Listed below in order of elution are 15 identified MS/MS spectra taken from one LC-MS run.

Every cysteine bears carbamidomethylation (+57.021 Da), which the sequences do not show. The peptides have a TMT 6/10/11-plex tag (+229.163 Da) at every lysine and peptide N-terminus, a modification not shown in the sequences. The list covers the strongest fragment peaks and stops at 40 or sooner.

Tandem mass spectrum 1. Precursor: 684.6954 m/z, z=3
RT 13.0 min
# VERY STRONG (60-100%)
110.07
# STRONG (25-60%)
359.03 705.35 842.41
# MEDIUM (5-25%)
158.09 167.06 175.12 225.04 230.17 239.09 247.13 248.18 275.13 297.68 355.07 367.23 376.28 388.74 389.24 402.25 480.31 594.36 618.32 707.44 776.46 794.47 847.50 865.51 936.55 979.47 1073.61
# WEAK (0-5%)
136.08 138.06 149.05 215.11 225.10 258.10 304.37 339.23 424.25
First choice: HLNLSAAHHHSSEGLGR
P(correct): 0.99
Molecular formula: C84[13C]4H139N30[15N]O26
Protein match: F-box/LRR-repeat protein 18 (FBXL18, Q96ME1)
Organism: Homo sapiens
Interpreted peaks:
ion	m/z
immonium H	110.07
y1-NH3	158.09
y1	175.12
y2-NH3	215.11
int(HS)	225.10
cleaved tag	230.17
int(HH-CO)	247.13
int(HH)	275.13
b3^2+	297.68
a1	339.23
b1	367.23
b5-H2O^2+	388.74
y4	402.25
b6-H2O^2+	424.25
b2	480.31
b3	594.36
y6	618.32
y7	705.35
b4	707.44
b5-H2O	776.46
b5	794.47
y8	842.41
b6-H2O	847.50
b6	865.51
b7	936.55
y9	979.47
b8	1073.61

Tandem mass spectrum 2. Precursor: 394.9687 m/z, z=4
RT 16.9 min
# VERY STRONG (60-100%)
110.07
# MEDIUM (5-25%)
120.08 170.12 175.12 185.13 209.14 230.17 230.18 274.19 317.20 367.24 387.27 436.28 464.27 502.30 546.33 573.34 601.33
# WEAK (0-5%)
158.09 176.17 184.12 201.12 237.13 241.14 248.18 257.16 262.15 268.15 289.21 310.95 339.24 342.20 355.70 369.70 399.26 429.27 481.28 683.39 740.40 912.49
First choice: SFHHVTHDLVR
P(correct): 0.99
Molecular formula: C68[13C]4H110N21[15N]O18
Protein match: Transformation/transcription domain-associated protein (TRRAP, Q9Y4A5)
Organism: Homo sapiens
Interpreted peaks:
ion	m/z
immonium H	110.07
immonium F	120.08
y1-NH3	158.09
y1	175.12
int(VT)	201.12
int(HV-CO)	209.14
cleaved tag	230.17
int(HV)	237.13
y2-NH3	257.16
y2	274.19
a1	289.21
b1	317.20
b4^2+	369.70
y3	387.27
a2	436.28
b2	464.27
y4	502.30
a3	573.34
b3	601.33
y6	740.40

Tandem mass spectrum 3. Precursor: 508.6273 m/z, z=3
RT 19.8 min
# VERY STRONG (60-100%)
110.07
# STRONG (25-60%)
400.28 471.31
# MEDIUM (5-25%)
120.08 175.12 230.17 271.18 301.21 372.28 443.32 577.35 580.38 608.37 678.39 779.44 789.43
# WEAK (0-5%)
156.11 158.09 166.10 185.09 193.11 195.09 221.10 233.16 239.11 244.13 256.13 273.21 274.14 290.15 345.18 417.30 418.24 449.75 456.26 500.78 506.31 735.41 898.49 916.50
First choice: AVAHHTTAAFIR
P(correct): 0.99
Molecular formula: C66[13C]4H111N20[15N]O17
Protein match: 26S proteasome regulatory subunit 6B (PSMC4, P43686)
Organism: Homo sapiens
Interpreted peaks:
ion	m/z
immonium H	110.07
immonium F	120.08
y1-NH3	158.09
y1	175.12
int(HT-H2O)	221.10
cleaved tag	230.17
int(HT)	239.11
int(TAA)	244.13
int(TTA-H2O)	256.13
y2-NH3	271.18
a1	273.21
int(TTA)	274.14
int(AAF)	290.15
b1	301.21
int(TTAA)	345.18
a2	372.28
b2	400.28
y3-NH3	418.24
a3	443.32
y8-H2O^2+	449.75
b3	471.31
b8-H2O^2+	500.78
y4	506.31
y5	577.35
a4	580.38
b4	608.37
y6	678.39
y7	779.44
y8-H2O	898.49
y8	916.50

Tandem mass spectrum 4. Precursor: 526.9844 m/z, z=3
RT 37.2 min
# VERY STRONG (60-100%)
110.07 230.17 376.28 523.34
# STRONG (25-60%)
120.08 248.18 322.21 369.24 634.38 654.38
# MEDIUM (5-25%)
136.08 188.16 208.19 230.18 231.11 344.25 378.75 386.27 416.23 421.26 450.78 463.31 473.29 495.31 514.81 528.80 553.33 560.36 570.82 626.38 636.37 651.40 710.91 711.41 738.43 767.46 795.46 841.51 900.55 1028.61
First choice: RPSTLGSQFK
P(correct): 0.99
Molecular formula: C65[13C]8H121N17[15N]2O19
Protein match: Unconventional myosin-VIIb (MYO7B, Q6PIF6)
Organism: Homo sapiens
Interpreted peaks:
ion	m/z
immonium F	120.08
cleaved tag	230.17
y1	376.28
b1	386.27
b6^2+	421.26
y2	523.34
b8^2+	528.80
b3-NH3	553.33
y3-NH3	634.38
y3	651.40
b4-NH3	654.38
y4	738.43
b5-NH3	767.46
y5	795.46
b6	841.51

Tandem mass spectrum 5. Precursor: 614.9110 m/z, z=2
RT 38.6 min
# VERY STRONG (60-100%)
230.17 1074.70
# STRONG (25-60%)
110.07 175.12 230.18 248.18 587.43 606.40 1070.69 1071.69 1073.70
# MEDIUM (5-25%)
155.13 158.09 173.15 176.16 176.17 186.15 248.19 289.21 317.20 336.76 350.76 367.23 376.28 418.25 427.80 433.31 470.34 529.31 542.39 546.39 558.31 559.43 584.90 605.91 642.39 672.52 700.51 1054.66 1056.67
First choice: KIPGISR
P(correct): 0.95
Molecular formula: C50[13C]8H103N13[15N]2O13
Protein match: GMP synthase [glutamine-hydrolyzing] (GMPS, P49915)
Organism: Homo sapiens
Interpreted peaks:
ion	m/z
y1-NH3	158.09
y1	175.12
cleaved tag	230.17
b4^2+	427.80
y5	529.31
a1	559.43
b1	587.43
prec-H2O^2+	605.91
prec-NH3^2+	606.40
y6	642.39
a2	672.52
b2	700.51

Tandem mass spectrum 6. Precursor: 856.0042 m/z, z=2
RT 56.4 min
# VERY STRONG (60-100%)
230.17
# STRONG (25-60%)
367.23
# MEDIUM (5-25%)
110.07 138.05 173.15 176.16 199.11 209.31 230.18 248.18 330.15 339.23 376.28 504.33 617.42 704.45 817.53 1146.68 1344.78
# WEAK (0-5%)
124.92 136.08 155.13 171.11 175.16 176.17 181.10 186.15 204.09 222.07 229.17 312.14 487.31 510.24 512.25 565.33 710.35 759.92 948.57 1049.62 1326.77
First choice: HPTPTMLSIQK
P(correct): 0.99
Molecular formula: C71[13C]8H133N17[15N]2O20S
Protein match: Transcription elongation regulator 1 (TCERG1, O14776)
Organism: Homo sapiens
Interpreted peaks:
ion	m/z
immonium H	110.07
cleaved tag	230.17
int(PTM-H2O)	312.14
int(PTM)	330.15
a1	339.23
b1	367.23
y1	376.28
y2-NH3	487.31
y2	504.33
b3	565.33
y3	617.42
y4	704.45
y5	817.53
y6	948.57
y7	1049.62
y8	1146.68
y10-H2O	1326.77
y10	1344.78

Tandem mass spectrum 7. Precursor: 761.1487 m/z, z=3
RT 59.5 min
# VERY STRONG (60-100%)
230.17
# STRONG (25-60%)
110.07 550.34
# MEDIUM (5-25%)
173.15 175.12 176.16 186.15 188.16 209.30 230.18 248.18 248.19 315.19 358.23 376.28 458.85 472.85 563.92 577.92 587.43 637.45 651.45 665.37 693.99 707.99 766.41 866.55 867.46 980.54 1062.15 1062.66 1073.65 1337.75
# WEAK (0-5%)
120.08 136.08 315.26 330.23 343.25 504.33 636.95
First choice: KKPLFITTDSSK
P(correct): 0.99
Molecular formula: C94[13C]16H185N19[15N]4O27
Protein match: Lysine-specific demethylase 3B (KDM3B, Q7LBC6)
Organism: Homo sapiens
Interpreted peaks:
ion	m/z
immonium F	120.08
cleaved tag	230.17
y1	376.28
b2^2+	472.85
y3	550.34
b4^2+	577.92
b1	587.43
b5^2+	651.45
y4	665.37
b6^2+	707.99
y5	766.41
b9^2+	866.55
y6	867.46
y7	980.54
y10	1337.75

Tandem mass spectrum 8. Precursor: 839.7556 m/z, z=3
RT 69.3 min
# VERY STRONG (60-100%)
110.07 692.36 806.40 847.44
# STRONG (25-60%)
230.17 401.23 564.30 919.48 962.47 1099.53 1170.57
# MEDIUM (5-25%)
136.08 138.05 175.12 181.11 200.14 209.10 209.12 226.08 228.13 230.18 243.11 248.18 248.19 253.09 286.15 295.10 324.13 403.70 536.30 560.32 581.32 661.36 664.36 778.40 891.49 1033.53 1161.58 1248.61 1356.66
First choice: GNYQNLNQSVAHDWTSGLQR
P(correct): 0.99
Molecular formula: C105[13C]4H166N33[15N]O35
Protein match: Rho guanine nucleotide exchange factor 10 (ARHGEF10, O15013)
Organism: Homo sapiens
Interpreted peaks:
ion	m/z
immonium H	110.07
immonium Y	136.08
y1	175.12
int(AH-CO)	181.11
int(NL-CO)	200.14
int(AH)	209.10
int(NL)	228.13
cleaved tag	230.17
int(QN)	243.11
int(HD)	253.09
y2-NH3	286.15
int(AHD)	324.13
b2	401.23
a3	536.30
y5	560.32
b3	564.30
y6	661.36
a4	664.36
b4	692.36
a5	778.40
b5	806.40
y7	847.44
a6	891.49
b6	919.48
y8	962.47
b7	1033.53
y9	1099.53
b8	1161.58
y10	1170.57
b9	1248.61
y12	1356.66

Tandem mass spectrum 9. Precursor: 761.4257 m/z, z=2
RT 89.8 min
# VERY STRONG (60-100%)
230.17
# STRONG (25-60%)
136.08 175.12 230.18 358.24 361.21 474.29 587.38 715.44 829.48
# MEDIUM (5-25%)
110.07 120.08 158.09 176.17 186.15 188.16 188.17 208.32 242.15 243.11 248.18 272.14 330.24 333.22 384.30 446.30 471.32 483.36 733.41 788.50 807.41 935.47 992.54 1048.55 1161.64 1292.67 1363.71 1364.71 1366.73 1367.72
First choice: MLLQNYLQNR
P(correct): 0.99
Molecular formula: C64[13C]4H113N18[15N]O18S
Protein match: Inositol 1,4,5-trisphosphate-gated calcium channel ITPR3 (ITPR3, Q14573)
Organism: Homo sapiens
Interpreted peaks:
ion	m/z
immonium Y	136.08
y1-NH3	158.09
y1	175.12
cleaved tag	230.17
int(LQ)	242.15
int(QN)	243.11
y2-NH3	272.14
a1	333.22
b1	361.21
a2	446.30
b2	474.29
b3	587.38
b4	715.44
y6	807.41
b5	829.48
y7	935.47
b6	992.54
y8	1048.55
y9	1161.64

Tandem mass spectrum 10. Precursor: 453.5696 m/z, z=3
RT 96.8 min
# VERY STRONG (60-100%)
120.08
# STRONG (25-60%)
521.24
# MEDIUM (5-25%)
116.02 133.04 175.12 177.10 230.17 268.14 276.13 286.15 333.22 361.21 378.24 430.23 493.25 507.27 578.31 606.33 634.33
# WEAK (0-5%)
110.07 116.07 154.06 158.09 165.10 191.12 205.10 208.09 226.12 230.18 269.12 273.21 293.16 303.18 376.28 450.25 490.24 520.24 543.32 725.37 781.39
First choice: MCLFAGFQR
P(correct): 0.99
Molecular formula: C58[13C]4H96N15[15N]O14S2
Protein match: Heterogeneous nuclear ribonucleoprotein U (HNRNPU, Q00839)
Organism: Homo sapiens
Interpreted peaks:
ion	m/z
immonium F	120.08
immonium C(cam)	133.04
y1-NH3	158.09
y1	175.12
int(GF-CO)	177.10
int(GF)	205.10
cleaved tag	230.17
int(FQ)	276.13
y2-NH3	286.15
y2	303.18
a1	333.22
b1	361.21
y3	450.25
y4-NH3	490.24
a2	493.25
y4	507.27
b2	521.24
y5	578.31
a3	606.33
b3	634.33
y6	725.37
b4	781.39

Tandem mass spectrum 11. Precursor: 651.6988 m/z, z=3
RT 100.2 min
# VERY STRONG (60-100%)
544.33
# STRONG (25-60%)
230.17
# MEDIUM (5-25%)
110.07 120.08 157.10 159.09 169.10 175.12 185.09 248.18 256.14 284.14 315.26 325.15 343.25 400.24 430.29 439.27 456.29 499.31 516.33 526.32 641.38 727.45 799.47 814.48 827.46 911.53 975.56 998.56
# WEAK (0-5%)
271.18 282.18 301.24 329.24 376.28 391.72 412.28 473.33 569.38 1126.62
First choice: ISNPWQSPSGTLPALR
P(correct): 0.99
Molecular formula: C85[13C]4H142N23[15N]O25
Protein match: Metaxin-1 (MTX1, Q13505)
Organism: Homo sapiens
Interpreted peaks:
ion	m/z
int(SP-CO)	157.10
immonium W	159.09
int(PA)	169.10
y1	175.12
int(SP)	185.09
cleaved tag	230.17
int(PW-CO)	256.14
y2-NH3	271.18
int(LPA)	282.18
int(PW)	284.14
a1	315.26
b1	343.25
b2-H2O	412.28
b2	430.29
y4-NH3	439.27
y4	456.29
a3	516.33
b3-H2O	526.32
b3	544.33
y5	569.38
b4	641.38
y7	727.45
a5	799.47
y8	814.48
b5	827.46
y9	911.53
y10	998.56
y11	1126.62

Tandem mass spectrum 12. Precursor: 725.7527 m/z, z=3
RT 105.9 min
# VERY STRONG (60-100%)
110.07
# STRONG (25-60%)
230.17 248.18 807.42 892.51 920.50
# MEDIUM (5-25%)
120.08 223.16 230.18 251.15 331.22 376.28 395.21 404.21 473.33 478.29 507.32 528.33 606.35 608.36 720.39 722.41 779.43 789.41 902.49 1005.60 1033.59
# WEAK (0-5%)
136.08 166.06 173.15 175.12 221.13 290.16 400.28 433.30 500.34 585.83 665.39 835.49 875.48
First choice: TFQNSLIHLGLNTMK
P(correct): 0.99
Molecular formula: C92[13C]8H165N23[15N]2O26S
Protein match: ATPase family gene 2 protein homolog A (AFG2A, Q8NB90)
Organism: Homo sapiens
Interpreted peaks:
ion	m/z
immonium H	110.07
immonium F	120.08
int(IH-CO)	223.16
cleaved tag	230.17
int(IH)	251.15
b1	331.22
y1	376.28
b2	478.29
y2	507.32
b8^2+	585.83
b3	606.35
y3	608.36
b4	720.39
y4	722.41
a5	779.43
b5-H2O	789.41
b5	807.42
y5	835.49
y6-NH3	875.48
y6	892.51
b6-H2O	902.49
b6	920.50
y7	1005.60
b7	1033.59

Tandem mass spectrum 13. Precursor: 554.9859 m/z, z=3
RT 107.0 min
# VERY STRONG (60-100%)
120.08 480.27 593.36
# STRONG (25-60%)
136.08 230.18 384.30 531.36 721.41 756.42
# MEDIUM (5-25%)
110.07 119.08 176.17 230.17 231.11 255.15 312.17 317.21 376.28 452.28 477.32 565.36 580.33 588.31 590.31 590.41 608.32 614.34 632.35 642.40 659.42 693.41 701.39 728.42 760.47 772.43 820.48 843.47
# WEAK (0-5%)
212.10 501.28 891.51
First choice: FSGSLVAALSATGPR
P(correct): 0.99
Molecular formula: C71[13C]4H124N19[15N]O22
Protein match: Endosomal/lysosomal proton channel TMEM175 (TMEM175, Q9BSA9)
Organism: Homo sapiens
Interpreted peaks:
ion	m/z
immonium F	120.08
cleaved tag	230.17
y2-NH3	255.15
y3-NH3	312.17
y5	501.28
a4	580.33
y6	588.31
b4-H2O	590.31
b4	608.32
a5	693.41
y7	701.39
b5	721.41
y8	772.43
b6	820.48
y9	843.47
b7	891.51

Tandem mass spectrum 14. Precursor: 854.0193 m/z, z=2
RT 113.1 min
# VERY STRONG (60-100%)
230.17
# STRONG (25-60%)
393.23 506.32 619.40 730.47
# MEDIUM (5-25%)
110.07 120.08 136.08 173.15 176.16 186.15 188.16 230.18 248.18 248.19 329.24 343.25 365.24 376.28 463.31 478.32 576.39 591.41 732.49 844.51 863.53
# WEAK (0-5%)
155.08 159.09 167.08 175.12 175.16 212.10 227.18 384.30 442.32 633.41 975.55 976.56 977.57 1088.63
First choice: YLIIMNPGISK
P(correct): 0.99
Molecular formula: C74[13C]8H137N15[15N]2O19S
Protein match: Probable maltase-glucoamylase 2 (MGAM2, Q2M2H8)
Organism: Homo sapiens
Interpreted peaks:
ion	m/z
immonium Y	136.08
int(PG)	155.08
int(NP)	212.10
int(LI)	227.18
cleaved tag	230.17
a1	365.24
y1	376.28
b1	393.23
y2	463.31
a2	478.32
b2	506.32
y3	576.39
a3	591.41
b3	619.40
y4	633.41
y5	730.47
b4	732.49
y6	844.51
b5	863.53
y7	975.55
y7 13C	976.56
b6	977.57
y8	1088.63

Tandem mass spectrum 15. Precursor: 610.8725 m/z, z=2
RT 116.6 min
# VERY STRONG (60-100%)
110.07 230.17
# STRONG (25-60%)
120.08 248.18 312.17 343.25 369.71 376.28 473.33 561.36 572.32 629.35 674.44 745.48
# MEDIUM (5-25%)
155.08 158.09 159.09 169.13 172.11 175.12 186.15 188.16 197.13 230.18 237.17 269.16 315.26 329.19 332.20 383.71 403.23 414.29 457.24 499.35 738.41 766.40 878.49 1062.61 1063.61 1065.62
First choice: LAFLAFPGR
P(correct): 0.99
Molecular formula: C57[13C]4H94N13[15N]O12
Protein match: Glycolipid transfer protein domain-containing protein 2 (GLTPD2, A6NH11)
Organism: Homo sapiens
Interpreted peaks:
ion	m/z
immonium F	120.08
y1-NH3	158.09
y1	175.12
cleaved tag	230.17
y3-NH3	312.17
a1	315.26
y3	329.19
int(AFL)	332.20
b1	343.25
int(AFLA)	403.23
b2	414.29
b3	561.36
b4	674.44
b5	745.48
y8	878.49

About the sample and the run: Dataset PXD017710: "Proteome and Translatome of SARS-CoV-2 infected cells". Sample source (organism): Homo sapiens. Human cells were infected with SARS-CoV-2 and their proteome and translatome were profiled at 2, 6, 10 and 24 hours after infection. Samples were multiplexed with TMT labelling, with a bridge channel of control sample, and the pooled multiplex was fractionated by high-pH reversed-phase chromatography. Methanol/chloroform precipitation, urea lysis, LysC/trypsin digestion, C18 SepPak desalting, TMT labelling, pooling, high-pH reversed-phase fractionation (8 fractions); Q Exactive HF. Sample conditions: run type: fraction series; material: cells; fraction: 8. Proteolytic enzyme: trypsin. Mass spectrometer Q Exactive HF, fragmentation HCD.